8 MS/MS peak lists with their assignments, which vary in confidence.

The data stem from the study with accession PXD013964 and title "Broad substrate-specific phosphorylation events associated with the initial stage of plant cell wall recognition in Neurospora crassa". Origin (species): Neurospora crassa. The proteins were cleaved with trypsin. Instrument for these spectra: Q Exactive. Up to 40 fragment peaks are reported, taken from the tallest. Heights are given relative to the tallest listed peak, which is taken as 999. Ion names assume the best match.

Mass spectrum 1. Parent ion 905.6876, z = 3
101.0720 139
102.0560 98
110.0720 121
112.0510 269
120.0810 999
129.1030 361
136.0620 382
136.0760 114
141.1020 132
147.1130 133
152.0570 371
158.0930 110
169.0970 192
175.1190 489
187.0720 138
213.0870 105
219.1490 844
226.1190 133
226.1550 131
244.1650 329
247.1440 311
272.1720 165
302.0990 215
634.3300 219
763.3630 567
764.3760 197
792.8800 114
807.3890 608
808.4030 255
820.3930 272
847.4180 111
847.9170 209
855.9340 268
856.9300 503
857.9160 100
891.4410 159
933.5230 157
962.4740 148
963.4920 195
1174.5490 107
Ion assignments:
102.0560 → immonium E
120.0810 → immonium F
158.0930 → y1-NH3
175.1190 → y1
187.0720 → DA internal
213.0870 → PD internal
219.1490 → a2
247.1440 → b2
302.0990 → EDG internal
634.3300 → y6
820.3930 → y8
891.4410 → y9
962.4740 → y10
1174.5490 → y12
Proposed peptides:
* FVAGDDNEDGS(+79.97)KGS(+79.97)PDAAGESGPFAR selected as M+2: good, 85%
Modified residues: phosphorylation on S11 and phosphorylation on S14; Elemental formula: C106H159N31O49P2; Share of listed intensity explained: 40%; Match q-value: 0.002; Source protein: COPII coat assembly protein sec16 (sec16, Q9HEC9); Position in protein: 1532-1557

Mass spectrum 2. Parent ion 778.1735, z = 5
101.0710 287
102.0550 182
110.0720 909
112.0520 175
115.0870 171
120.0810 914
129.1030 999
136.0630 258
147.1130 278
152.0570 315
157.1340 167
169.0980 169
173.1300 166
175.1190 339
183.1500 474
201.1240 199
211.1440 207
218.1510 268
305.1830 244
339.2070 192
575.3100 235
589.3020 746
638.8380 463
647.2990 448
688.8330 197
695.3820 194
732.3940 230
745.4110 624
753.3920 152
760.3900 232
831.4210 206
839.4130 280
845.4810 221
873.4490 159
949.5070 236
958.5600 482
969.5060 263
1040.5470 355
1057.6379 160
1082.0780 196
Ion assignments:
101.0710 → immonium Q
102.0550 → immonium E
110.0720 → immonium H
129.1030 → y1-H2O
147.1130 → y1
201.1240 → y2-NH3
218.1510 → y2
647.2990 → y6
753.3920 → b14-H3PO4^2
760.3900 → y7
831.4210 → y8
839.4130 → b16-H3PO4^2
969.5060 → y18^2
Proposed peptides:
* RLS(+79.97)VSTEPRPGVEDGDATPHRIETSQGTAIAENDAK selected as M+2: speculative, 25%
* RLSVS(+79.97)TEPRPGVEDGDATPHRIETSQGTAIAENDAK selected as M+2: speculative, 20%
* RLSVST(+79.97)EPRPGVEDGDATPHRIETSQGTAIAENDAK selected as M+2: speculative, 10%
Positional isomers that this scan does not fully resolve.

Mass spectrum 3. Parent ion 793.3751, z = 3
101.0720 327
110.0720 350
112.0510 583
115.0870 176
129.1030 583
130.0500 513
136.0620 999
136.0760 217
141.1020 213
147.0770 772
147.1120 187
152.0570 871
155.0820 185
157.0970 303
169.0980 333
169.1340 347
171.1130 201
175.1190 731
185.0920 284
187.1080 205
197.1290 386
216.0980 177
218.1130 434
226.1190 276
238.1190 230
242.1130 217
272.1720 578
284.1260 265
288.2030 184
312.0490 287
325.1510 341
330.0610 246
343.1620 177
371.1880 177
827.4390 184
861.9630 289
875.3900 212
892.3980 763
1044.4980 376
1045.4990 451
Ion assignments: none
Proposed peptides: unassigned

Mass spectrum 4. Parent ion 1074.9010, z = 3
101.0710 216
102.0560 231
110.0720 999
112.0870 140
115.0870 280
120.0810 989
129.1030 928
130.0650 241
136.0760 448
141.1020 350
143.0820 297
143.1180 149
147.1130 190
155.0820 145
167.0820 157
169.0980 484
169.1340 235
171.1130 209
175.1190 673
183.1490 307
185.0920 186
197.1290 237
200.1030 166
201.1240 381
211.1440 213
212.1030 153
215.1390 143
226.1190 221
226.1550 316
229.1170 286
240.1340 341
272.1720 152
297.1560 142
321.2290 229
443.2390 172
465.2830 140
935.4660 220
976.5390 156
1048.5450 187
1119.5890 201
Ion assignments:
101.0710 → immonium Q
102.0560 → immonium E
110.0720 → immonium H
112.0870 → immonium R-NH3
175.1190 → y1
226.1550 → b2
321.2290 → b3-H2O
465.2830 → b5-H3PO4
935.4660 → y8
1048.5450 → y9
1119.5890 → y10
Proposed peptides:
* KPLGS(+79.97)PTSLLHPSPVVNGEIAIETMSQALR: tentative, 40%
* KPLGSPTSLLHPS(+79.97)PVVNGEIAIETMSQALR: speculative, 10%
* KPLGSPTS(+79.97)LLHPSPVVNGEIAIETMSQALR: speculative, 5%
Positional isomers that this scan does not fully resolve.

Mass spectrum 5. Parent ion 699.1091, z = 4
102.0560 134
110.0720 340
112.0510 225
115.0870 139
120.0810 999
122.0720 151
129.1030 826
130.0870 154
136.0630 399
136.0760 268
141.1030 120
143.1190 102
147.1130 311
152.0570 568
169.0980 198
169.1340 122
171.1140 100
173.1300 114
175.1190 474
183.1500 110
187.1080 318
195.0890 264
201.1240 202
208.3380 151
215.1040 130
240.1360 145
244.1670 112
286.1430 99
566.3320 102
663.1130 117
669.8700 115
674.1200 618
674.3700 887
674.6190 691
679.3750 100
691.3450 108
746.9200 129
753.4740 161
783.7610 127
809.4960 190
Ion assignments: none
Proposed peptides: unknown

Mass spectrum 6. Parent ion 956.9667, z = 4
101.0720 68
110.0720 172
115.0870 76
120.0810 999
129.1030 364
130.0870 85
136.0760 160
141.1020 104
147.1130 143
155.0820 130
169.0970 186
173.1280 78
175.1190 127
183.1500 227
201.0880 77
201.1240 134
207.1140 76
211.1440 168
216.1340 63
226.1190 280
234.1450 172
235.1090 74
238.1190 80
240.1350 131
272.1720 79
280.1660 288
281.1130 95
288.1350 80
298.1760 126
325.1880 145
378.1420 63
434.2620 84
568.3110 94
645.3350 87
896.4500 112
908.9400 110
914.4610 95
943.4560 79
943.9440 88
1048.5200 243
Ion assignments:
101.0720 → immonium Q
120.0810 → immonium F
129.1030 → y1-H2O
130.0870 → y1-NH3
141.1020 → AP-CO internal
147.1130 → y1
155.0820 → b2-H2O
169.0970 → AP internal
173.1280 → LS-CO internal
183.1500 → PL-CO internal
201.1240 → LS internal
207.1140 → SF-CO internal
211.1440 → PL internal
216.1340 → a3
226.1190 → b3-H2O
234.1450 → y2
235.1090 → SF internal
280.1660 → PLS-H2O internal
298.1760 → PLS internal
325.1880 → PQV internal
378.1420 → PLS(+79.97) internal
434.2620 → y4
568.3110 → b6
896.4500 → b10-H2O
908.9400 → y16^2
914.4610 → b10
943.4560 → y17-H3PO4^2
1048.5200 → y19-H3PO4^2
Proposed peptides:
* ATAPQVSTSAPLSFASLPLS(+79.97)PAVGRWDDEVEESISK selected as M+2: tentative, 60%

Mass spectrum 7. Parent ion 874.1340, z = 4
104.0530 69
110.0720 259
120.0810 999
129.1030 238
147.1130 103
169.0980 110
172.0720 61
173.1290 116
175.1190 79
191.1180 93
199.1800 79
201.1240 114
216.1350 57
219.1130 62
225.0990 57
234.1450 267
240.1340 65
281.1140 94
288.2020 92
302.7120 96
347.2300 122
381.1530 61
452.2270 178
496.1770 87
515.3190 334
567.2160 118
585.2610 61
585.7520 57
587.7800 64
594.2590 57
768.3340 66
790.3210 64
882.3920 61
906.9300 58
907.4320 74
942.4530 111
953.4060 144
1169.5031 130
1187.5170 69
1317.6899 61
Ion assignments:
110.0720 → immonium H
120.0810 → immonium F
129.1030 → y1-H2O
147.1130 → y1
169.0980 → PA internal
172.0720 → b2
191.1180 → AF-CO internal
201.1240 → y4-NH3^2
216.1350 → y2-H2O
219.1130 → AF internal
225.0990 → SH internal
234.1450 → y2
347.2300 → y3
381.1530 → AGDH internal
515.3190 → y5
587.7800 → y12-H3PO4^2
594.2590 → b12^2
768.3340 → b8
953.4060 → b10
1169.5031 → b12-H2O
1187.5170 → b12
Proposed peptides:
* GNDSVSHANAFSLLADAGDHPGSPPSAS(+79.97)AS(+79.97)PALSK selected as M+1: speculative, 30%
* GNDSVSHANAFSLLADAGDHPGS(+79.97)PPSASAS(+79.97)PALSK selected as M+1: speculative, 25%
* GNDSVSHANAFSLLADAGDHPGSPPS(+79.97)ASAS(+79.97)PALSK selected as M+1: speculative, 20%
* GNDSVSHANAFSLLADAGDHPGS(+79.97)PPSAS(+79.97)ASPALSK selected as M+1: speculative, 5%
Positional isomers that this scan does not fully resolve.

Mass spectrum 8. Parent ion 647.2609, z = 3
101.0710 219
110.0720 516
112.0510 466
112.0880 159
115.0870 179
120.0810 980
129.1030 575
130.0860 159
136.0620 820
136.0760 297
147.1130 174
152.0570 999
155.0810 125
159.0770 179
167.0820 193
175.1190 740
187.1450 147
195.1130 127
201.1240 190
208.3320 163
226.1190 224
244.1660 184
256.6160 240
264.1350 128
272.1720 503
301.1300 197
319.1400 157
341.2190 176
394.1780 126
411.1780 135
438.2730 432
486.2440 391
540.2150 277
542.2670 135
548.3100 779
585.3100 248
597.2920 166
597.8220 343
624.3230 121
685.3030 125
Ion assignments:
101.0710 → a1
110.0720 → immonium H
112.0880 → immonium R-NH3
175.1190 → y1
486.2440 → y4
585.3100 → y5
685.3030 → y12-H3PO4^2
Proposed peptides:
* QNDNRS(+79.97)DDDDVVSSHR selected as M+1: fair, 65%